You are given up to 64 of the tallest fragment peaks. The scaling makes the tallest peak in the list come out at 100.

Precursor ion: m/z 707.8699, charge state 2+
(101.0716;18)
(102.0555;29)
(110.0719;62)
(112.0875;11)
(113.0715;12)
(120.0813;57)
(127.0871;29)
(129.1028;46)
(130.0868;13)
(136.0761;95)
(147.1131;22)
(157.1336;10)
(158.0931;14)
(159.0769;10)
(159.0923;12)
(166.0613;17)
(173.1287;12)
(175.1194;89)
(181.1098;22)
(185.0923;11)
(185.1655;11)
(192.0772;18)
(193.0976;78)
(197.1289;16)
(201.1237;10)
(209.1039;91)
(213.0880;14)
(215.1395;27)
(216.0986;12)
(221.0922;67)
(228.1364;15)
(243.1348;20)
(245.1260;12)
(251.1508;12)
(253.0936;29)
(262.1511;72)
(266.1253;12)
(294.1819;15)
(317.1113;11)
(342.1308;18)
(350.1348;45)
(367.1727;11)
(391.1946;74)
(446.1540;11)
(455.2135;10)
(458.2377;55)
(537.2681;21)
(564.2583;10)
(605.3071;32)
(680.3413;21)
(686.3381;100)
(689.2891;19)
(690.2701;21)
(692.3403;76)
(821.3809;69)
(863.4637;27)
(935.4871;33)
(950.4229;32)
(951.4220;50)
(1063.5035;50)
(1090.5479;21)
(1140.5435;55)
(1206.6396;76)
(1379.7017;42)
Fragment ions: 147.1131 (y1); 294.1819 (y2); 537.2681 (y4); 935.4871 (y8); 1206.6396 (y11); 209.1039 (b2); 266.1253 (b3); 367.1727 (b4); 680.3413 (b7); 129.1028 (y1-H2O); 130.0868 (y1-NH3); 181.1098 (a2); 101.0716 (imm. Q); 102.0555 (imm. E); 110.0719 (imm. H); 120.0813 (imm. F)
Proposed peptide: AHGTIAEVVDQFK
Match probability: 0.99
Mods: none
Chemical formula: C63H99N17O20
Theoretical neutral mass: 1413.7252 Da
Intensity explained: 26%
Backbone bonds with an ion: 8 of 12
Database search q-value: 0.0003
Observed mass: 1413.725 Da
Order not fixed by the main ion series: A1-H2, A6-E7, D10-Q11

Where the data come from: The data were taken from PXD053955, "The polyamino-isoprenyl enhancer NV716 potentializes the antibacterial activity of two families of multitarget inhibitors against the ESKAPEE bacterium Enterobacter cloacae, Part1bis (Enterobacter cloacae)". The sample was obtained from Enterobacter cloacae. Cleavage enzyme: trypsin. The instrument used was Q Exactive Plus. Fragment peaks have been charge-reduced to 1+ wherever their charge could be determined.